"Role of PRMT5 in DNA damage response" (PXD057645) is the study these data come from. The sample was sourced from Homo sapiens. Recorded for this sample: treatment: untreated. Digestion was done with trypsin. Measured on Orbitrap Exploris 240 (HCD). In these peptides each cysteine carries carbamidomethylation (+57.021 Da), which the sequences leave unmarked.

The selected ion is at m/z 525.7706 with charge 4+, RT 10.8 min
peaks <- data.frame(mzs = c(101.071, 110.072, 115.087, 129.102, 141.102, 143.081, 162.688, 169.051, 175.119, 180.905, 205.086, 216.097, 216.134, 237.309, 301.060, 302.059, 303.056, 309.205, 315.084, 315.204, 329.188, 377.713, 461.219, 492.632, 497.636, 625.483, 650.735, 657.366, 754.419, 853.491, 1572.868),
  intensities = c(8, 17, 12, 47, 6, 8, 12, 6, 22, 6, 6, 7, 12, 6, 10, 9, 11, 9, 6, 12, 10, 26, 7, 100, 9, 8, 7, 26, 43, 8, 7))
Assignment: AAQHHTEEQSKVPPEQKR (0.90)
Modified residues: none; Molecular formula: C88H142N30O30; Theoretical neutral mass: 2099.0508 Da; Share of listed intensity explained: 40%; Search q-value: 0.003; Measured neutral mass: 2099.053 Da
Peaks accounted for: 175.119: y1, 657.366: y5, 329.188: y5^2+, 754.419: y6, 377.713: y6^2+, 853.491: y7, 143.081: b2, 115.087: a2, 315.204: int SKV, 101.071: immonium Q, 110.072: immonium H